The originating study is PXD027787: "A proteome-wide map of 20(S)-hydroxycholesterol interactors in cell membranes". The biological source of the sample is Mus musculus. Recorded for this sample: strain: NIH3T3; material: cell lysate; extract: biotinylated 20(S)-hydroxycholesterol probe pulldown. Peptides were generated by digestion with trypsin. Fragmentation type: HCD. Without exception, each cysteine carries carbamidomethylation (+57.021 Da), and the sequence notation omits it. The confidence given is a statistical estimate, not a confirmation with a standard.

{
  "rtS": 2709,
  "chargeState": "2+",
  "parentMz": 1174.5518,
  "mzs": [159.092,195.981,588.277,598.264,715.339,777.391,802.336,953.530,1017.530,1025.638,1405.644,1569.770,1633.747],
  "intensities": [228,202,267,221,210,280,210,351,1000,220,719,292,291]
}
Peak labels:
  1017.53 y9
  1405.64 y12
  953.53 y9-CH4SO
  1633.75 y14
  159.09 immonium W
  598.26 b6-H2O
  715.34 b7
Proposed peptide: GVEGSWVDICNNPAM[Oxidation]EAEILK
Certainty: 60%
Alternative assignments: none of these, 40%